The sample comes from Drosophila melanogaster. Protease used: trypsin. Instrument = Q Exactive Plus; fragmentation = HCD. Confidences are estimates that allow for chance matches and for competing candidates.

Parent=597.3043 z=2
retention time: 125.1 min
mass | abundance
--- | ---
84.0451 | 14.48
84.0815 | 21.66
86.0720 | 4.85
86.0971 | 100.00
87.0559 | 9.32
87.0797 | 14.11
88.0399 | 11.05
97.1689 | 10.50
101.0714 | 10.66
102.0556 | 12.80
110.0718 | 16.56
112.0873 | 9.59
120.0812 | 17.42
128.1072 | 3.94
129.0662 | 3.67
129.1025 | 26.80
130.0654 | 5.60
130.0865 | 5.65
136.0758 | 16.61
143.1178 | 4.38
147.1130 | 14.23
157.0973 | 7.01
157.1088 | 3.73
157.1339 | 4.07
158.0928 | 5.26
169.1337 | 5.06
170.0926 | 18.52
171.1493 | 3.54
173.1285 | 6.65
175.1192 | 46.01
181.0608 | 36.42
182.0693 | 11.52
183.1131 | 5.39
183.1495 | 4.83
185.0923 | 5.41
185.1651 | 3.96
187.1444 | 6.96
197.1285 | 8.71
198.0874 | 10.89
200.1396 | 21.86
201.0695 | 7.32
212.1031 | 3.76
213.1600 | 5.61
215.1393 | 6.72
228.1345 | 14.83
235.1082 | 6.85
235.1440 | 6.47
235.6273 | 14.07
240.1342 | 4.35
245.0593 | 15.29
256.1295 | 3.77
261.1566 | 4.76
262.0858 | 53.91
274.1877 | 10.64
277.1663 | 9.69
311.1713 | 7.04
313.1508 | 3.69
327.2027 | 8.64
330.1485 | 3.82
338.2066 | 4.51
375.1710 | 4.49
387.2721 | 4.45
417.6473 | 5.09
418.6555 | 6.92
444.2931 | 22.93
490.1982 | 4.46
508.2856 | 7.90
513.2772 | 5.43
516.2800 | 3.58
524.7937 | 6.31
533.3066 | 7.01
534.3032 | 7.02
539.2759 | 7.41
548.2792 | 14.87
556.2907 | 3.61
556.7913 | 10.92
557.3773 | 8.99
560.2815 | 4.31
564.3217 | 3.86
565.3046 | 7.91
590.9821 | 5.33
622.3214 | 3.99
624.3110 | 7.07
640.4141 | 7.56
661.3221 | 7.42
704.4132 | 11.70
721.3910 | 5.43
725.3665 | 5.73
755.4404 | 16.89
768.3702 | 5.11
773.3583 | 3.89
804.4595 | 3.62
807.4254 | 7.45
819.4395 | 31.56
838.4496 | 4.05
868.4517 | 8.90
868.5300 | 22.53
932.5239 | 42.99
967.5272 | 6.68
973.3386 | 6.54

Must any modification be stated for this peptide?
Yes; oxidation on M2 and oxidation on M5.

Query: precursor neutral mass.
Using (m/z − 1.00728) × 2, the mass is 1192.594 Da.

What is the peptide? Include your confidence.
NM(ox)LDM(ox)LGLVR, probability 99%

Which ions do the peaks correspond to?
L/I immonium at 86.0971; a1 at 87.0559; D immonium at 88.0399; R-NH3 immonium at 112.0873; y1-H2O at 157.1088; y1-NH3 at 158.0928; y1 at 175.1192; b2-CH4SO at 198.0874; b2-NH3 at 245.0593; b2 at 262.0858; y2 at 274.1877; b3-CH4SO at 311.1713; b3 at 375.1710; y3 at 387.2721; y4 at 444.2931; b4 at 490.1982; y5 at 557.3773; prec-CH4SO++ at 565.3046; y6-CH4SO at 640.4141; y6 at 704.4132; y7-CH4SO at 755.4404; y7 at 819.4395; y8-CH4SO at 868.5300; y8 at 932.5239

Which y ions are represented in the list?
y1, y2, y3, y4, y5, y6, y7 and y8.

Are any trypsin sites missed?
None were missed.

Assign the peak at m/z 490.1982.
The ion observed at m/z 490.1982 is b4. It represents the first 4 residues (NMLD), charge 1+.